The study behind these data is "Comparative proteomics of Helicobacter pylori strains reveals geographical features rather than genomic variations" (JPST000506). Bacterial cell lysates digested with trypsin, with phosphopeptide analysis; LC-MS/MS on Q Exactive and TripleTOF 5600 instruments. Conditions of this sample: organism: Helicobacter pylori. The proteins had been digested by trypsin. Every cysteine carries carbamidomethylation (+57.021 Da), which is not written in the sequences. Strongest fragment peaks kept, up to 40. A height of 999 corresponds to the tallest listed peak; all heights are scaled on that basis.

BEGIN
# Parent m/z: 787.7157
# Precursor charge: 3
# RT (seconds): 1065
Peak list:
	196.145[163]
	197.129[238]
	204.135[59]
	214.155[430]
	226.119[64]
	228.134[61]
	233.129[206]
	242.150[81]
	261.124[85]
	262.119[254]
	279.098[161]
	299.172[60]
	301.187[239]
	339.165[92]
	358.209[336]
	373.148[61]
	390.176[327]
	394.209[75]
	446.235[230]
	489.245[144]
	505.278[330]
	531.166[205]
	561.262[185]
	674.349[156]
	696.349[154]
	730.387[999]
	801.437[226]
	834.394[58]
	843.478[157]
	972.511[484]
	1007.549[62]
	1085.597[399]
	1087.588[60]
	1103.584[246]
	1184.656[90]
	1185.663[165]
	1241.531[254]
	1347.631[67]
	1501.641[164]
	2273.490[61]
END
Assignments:
204.135 y2 +GK
301.187 y3 +P
358.209 y4 +G
505.278 y5 +F
730.387 y7 +PQ
843.478 y8 +L
1103.584 y10 +PY
242.150 b2 +QL
299.172 b3 +G
339.165 b4-NH3
696.349 b7-H2O
834.394 b8-NH3
1241.531 b11-NH3
1501.641 b13-NH3
214.155 a2
226.119 int PQ
228.134 int LN
233.129 int PY-CO
261.124 int PY
279.098 int YD
Top candidate: QLGGMLNHYDEPYLPQFGPGK (confidence 99%)
Calculated monoisotopic mass: 2360.1260 Da; Precursor mass error: -0.3 ppm; Intensity explained: 54%; Backbone bonds with an ion: 9 of 20; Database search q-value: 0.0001; Source protein: Hop family outer membrane protein HopG (hopG, A0A7K1NYY5); Position in protein: 273-293; Species: Helicobacter pylori; Stretches of unproven order: Q1-L2, G4-E11, P12-Y13, P15-Q16, G20-K21